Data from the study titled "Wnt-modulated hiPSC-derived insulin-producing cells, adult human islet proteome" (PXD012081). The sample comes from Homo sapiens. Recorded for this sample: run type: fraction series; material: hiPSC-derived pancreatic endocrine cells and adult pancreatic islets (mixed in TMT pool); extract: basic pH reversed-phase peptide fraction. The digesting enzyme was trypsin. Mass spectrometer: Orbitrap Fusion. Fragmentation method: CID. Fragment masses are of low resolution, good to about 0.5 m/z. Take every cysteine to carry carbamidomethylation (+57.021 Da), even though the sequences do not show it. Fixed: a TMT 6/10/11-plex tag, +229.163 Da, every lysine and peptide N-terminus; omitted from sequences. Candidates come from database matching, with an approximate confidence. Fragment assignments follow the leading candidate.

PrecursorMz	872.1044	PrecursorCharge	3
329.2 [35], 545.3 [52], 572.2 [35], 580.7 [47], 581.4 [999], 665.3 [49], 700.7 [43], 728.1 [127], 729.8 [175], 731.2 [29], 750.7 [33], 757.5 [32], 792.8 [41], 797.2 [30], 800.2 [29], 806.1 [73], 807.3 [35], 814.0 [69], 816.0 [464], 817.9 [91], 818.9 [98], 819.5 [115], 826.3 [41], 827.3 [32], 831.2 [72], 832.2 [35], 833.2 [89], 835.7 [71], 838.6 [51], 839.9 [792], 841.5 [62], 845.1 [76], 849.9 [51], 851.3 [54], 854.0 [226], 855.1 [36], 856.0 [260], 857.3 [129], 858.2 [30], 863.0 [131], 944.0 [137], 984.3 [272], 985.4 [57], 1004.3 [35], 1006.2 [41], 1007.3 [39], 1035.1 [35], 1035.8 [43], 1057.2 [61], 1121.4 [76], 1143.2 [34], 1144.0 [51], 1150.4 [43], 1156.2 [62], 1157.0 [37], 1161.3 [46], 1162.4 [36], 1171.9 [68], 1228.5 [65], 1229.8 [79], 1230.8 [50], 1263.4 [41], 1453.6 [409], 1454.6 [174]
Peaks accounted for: b1 at 329.2 | b3 at 545.3 | b7++ at 581.4 | b9++ at 665.3 | y6 at 728.1 | b10++ at 729.8 | b12++ at 816.0 | y7 at 856.0 | b15++ at 944.0 | y9 at 984.3 | y9 13C at 985.4 | b18++ at 1121.4 | b19++ at 1171.9 | y14 at 1453.6 | y14 13C at 1454.6
Assignment: VSQ(deam)GSKDPAEGDGAQPEETPR (good, 95%)
PTMs: deamidation on Q3
Elemental formula: C103[13C]8H178N28[15N]2O42
Error: -0.4 ppm
Taxon: Homo sapiens
Order not shown by the fragments: S2-Q3, G4-D7, P8-A9, G11-D12, G13-A14, P16-E18, P20-R21